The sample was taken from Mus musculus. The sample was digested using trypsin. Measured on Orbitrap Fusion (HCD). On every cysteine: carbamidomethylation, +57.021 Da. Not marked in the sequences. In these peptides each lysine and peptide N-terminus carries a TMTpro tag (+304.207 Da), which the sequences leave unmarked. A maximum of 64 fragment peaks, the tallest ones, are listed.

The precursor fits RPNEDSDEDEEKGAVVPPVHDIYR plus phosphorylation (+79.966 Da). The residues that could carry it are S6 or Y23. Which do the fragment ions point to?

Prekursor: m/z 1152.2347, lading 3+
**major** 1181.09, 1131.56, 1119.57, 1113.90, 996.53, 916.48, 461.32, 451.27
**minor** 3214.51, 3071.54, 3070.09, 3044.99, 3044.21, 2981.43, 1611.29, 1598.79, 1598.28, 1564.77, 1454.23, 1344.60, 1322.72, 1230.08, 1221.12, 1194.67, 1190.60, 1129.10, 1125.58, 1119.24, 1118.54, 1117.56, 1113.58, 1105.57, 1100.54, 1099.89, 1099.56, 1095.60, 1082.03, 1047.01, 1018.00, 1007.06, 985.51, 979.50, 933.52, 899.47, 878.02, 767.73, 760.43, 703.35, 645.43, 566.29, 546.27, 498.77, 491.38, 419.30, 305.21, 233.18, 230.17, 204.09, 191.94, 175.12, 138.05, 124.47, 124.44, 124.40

The peptide is RPNEDS(ph)DEDEEKGAVVPPVHDIYR, with the modification on S6. The observation of y3 at 451.27, y8 at 996.53 and y9 at 1095.60 is consistent with S6 and inconsistent with Y23.

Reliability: 99%
Ion assignments:
- y1, 175.12
- tag ion, 305.21
- y3, 451.27
- b1, 461.32
- y8 2+, 498.77
- internal-PPVHD, 546.27
- y4, 566.29
- y5, 703.35
- y13 2+, 878.02
- y7, 899.47
- b5, 916.48
- y8-NH3, 979.50
- b6-H3PO4, 985.51
- y8, 996.53
- y15 2+, 1007.06
- b12-H3PO4 2+, 1018.00
- b14-H3PO4 2+, 1082.03
- y9, 1095.60
- b7-H3PO4, 1100.54
- p-H3PO4 3+, 1119.57
- y17 2+, 1129.10
- b15-H3PO4 2+, 1131.56
- b16-H3PO4 2+, 1181.09
- y10, 1194.67
- y19-H3PO4 2+, 1221.12
- b16 2+, 1230.08
- y12, 1322.72
- b9-H3PO4, 1344.60